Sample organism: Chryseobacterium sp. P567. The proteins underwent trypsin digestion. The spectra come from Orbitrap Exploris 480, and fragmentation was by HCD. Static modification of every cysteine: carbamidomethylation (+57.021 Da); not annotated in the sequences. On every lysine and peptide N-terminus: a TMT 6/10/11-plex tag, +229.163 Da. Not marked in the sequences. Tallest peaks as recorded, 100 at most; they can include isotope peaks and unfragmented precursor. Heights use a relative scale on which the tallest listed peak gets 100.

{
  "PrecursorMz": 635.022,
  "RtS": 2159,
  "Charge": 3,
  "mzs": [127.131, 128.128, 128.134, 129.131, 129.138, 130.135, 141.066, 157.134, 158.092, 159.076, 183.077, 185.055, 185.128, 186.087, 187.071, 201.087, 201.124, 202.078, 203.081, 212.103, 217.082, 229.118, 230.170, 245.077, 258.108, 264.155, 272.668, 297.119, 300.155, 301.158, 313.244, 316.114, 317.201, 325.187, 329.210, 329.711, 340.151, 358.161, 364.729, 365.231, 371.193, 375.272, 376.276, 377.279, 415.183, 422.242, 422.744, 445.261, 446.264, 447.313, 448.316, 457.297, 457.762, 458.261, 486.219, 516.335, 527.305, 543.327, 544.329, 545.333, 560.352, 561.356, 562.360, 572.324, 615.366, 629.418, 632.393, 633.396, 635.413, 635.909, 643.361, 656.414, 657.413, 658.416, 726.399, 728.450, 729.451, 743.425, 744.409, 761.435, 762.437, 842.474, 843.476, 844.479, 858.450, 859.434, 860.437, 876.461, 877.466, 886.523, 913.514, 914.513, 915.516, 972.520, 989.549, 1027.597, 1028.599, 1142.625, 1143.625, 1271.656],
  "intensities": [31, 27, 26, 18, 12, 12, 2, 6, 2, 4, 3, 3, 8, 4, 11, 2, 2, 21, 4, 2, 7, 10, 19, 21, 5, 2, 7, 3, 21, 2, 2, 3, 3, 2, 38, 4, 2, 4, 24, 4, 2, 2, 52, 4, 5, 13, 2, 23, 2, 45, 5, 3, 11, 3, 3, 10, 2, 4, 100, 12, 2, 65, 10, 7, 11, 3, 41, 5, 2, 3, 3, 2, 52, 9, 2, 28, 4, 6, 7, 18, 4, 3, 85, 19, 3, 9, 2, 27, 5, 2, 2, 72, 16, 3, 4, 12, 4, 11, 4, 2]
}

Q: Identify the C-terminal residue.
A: K, lysine.

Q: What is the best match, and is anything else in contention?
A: {"SQVLADALDEANAK": "99%"}

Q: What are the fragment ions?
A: 376.276 (y1), 447.313 (y2), 561.356 (y3), 632.393 (y4), 761.435 (y5), 876.461 (y6), 989.549 (y7), 317.201 (b1), 445.261 (b2), 544.329 (b3), 657.413 (b4), 728.450 (b5), 843.476 (b6), 914.513 (b7), 1027.597 (b8), 1142.625 (b9), 1271.656 (b10), 272.668 (y3-NH3 2+), 615.366 (y4-NH3), 743.425 (y5-H2O), 744.409 (y5-NH3), 858.450 (y6-H2O), 859.434 (y6-NH3), 972.520 (y7-NH3), 527.305 (b3-NH3), 516.335 (a3), 629.418 (a4), 886.523 (a7), 157.134 (internal-LA-CO), 158.092 (internal-AN-CO), 159.076 (internal-AD-CO), 183.077 (internal-EA-H2O), 185.128 (internal-LA), 186.087 (internal-AN), 187.071 (internal-AD), 201.087 (internal-EA), 201.124 (internal-LD-CO), 217.082 (internal-DE-CO), 229.118 (internal-LD), 245.077 (internal-DE), 258.108 (internal-ADA), 300.155 (internal-LAD), 316.114 (internal-DEA), 340.151 (internal-LDE-H2O), 358.161 (internal-LDE), 371.193 (internal-LADA), 415.183 (internal-DALD), 230.170 (whole tag), 127.131 (tag reporter), 128.128 (tag reporter), 128.134 (tag reporter), 129.131 (tag reporter), 129.138 (tag reporter), 130.135 (tag reporter), 301.158 (internal-LAD M+1), 377.279 (y1 M+1), 446.264 (b2 M+1), 448.316 (y2 M+1), 545.333 (b3 M+1), 562.360 (y3 M+1), 633.396 (y4 M+1), 658.416 (b4 M+1), 729.451 (b5 M+1), 762.437 (y5 M+1), 844.479 (b6 M+1), 860.437 (y6-NH3 M+1), 877.466 (y6 M+1), 915.516 (b7 M+1), 1028.599 (b8 M+1), 1143.625 (b9 M+1)